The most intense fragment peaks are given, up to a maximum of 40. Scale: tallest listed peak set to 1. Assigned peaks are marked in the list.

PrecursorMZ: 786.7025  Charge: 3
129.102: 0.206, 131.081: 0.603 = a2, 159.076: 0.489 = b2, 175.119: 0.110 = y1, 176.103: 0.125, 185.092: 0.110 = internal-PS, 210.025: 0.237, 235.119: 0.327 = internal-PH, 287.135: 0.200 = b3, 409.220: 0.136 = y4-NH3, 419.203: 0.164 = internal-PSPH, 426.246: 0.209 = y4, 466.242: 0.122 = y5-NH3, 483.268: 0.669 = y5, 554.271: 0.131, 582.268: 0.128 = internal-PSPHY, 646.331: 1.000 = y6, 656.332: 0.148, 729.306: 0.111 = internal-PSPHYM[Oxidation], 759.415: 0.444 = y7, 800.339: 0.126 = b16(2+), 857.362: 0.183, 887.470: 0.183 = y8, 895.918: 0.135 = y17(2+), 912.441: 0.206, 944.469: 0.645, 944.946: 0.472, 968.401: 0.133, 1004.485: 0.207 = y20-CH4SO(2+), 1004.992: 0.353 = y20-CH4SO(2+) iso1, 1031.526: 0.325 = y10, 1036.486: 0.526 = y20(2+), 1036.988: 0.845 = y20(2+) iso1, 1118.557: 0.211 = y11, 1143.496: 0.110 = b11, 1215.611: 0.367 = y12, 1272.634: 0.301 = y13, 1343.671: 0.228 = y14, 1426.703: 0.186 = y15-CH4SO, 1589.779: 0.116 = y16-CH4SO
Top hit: SAQPSPHYM[Oxidation]AGPSSGQIYGPGPR
Match confidence: high
PTMs: oxidation on M9
Formula: C102H152N30O33S
Error: -0.1 ppm
Bond coverage: 14 of 22
Protein match: Lipoma-preferred partner homolog (Lpp, Q8BFW7)
Residues: 228-250
Protein's organism: Mus musculus
Residues whose order the peaks leave open: S1-A2, P4-P6, H7-M9, S14-G15, P20-P22

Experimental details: The sample was obtained from Mus musculus. The sample: material: keratinocytes; genotype: Cre-inducible TurboID-MAP3K1 transgenic. The protease used was trypsin. Tandem mass spectra were obtained on Orbitrap Eclipse by means of HCD fragmentation.